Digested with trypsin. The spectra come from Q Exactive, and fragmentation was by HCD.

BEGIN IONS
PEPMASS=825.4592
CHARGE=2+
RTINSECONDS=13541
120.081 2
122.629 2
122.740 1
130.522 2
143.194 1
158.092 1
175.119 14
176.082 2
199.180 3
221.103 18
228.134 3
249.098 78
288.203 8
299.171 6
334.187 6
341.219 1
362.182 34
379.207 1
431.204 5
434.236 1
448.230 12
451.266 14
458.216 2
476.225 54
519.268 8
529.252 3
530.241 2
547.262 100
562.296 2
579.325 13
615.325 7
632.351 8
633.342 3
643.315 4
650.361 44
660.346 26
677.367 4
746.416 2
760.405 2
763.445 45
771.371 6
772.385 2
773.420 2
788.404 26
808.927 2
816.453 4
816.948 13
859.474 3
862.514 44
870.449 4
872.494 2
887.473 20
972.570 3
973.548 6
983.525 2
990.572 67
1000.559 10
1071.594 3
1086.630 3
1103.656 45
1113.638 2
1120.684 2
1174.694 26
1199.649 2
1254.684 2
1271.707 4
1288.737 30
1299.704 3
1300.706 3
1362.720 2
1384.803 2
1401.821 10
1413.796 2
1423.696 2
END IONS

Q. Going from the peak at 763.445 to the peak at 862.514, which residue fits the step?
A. Observed 99.069, residue mass 99.068, matched to valine (V).

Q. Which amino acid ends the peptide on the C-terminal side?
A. R, arginine.

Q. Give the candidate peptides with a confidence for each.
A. [-17.0265]-QHLNALQVIAQYLR 0.99

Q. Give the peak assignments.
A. {"y1-17": 158.092, "y1": 175.119, "a2": 221.103, "int(LN)": 228.134, "b2": 249.098, "y2": 288.203, "int(LNA)": 299.171, "a3": 334.187, "int(LQV)": 341.219, "b3": 362.182, "y3-17": 434.236, "a4": 448.230, "y3": 451.266, "b4-18": 458.216, "b4": 476.225, "a5": 519.268, "b5-18": 529.252, "b5-17": 530.241, "b5": 547.262, "y4-17": 562.296, "y4": 579.325, "a6": 632.351, "b6-17": 643.315, "y5": 650.361, "b6": 660.346, "y6-17": 746.416, "a7": 760.405, "y6": 763.445, "b7-17": 771.371, "b7": 788.404, "precursor-18^2": 816.453, "precursor-17^2": 816.948, "a8": 859.474, "y7": 862.514, "b8-17": 870.449, "b8": 887.473, "y8-17": 973.548, "b9-17": 983.525, "y8": 990.572, "b9": 1000.559, "b10": 1071.594, "y9-17": 1086.630, "y9": 1103.656, "y10": 1174.694, "b11": 1199.649, "y11-17": 1271.707, "y11": 1288.737, "b12": 1362.720, "y12-17": 1384.803, "y12": 1401.821}

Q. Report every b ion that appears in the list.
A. b2, b3, b4, b5, b6, b7, b8, b9, b10, b11 and b12.

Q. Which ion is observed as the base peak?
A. The peak at m/z 547.262 belongs to b5, i.e. the first 5 residues (QHLNA), charge 1+.

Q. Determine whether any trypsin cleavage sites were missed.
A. Missed sites: 0.

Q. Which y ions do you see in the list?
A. y1, y2, y3, y4, y5, y6, y7, y8, y9, y10, y11 and y12.